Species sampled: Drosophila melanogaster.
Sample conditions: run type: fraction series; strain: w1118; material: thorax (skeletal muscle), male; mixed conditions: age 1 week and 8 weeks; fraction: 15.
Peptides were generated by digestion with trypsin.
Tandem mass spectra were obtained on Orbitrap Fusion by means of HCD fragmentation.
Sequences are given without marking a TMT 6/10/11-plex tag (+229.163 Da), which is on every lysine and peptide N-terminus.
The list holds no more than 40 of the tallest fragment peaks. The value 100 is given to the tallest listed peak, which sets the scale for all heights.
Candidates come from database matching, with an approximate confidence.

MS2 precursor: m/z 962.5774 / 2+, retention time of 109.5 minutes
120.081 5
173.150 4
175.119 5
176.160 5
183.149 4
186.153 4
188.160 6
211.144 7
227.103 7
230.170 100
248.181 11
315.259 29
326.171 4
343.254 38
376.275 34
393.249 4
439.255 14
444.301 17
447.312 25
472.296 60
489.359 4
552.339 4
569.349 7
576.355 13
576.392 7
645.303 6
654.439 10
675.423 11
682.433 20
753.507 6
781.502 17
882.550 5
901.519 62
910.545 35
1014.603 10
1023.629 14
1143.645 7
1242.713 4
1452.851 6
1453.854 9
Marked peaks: {"y1": 376.275, "y2": 447.312, "y3": 576.355, "y4": 675.423, "y6": 901.519, "y7": 1014.603, "y8": 1143.645, "y9": 1242.713, "y11": 1452.851, "b1": 343.254, "b2": 472.296, "b3": 569.349, "b4": 682.433, "b5": 781.502, "b6": 910.545, "b7": 1023.629, "a1": 315.259, "a2": 444.301, "a4": 654.439, "a5": 753.507, "a6": 882.550, "internal PL-CO": 183.149, "internal PL": 211.144, "internal EP": 227.103, "internal PEV": 326.171, "internal EPLV": 439.255, "internal PLVEI": 552.339, "tag ion": 230.170, "y11+i": 1453.854}
Suggested sequence: IEPLVEIPEVEAK
Match probability: 99%
Mods: only the fixed ones
Elemental formula: C83[13C]8H152N16[15N]2O26
Backbone bonds with an ion: 11 of 12
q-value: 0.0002
Protein's organism: Drosophila melanogaster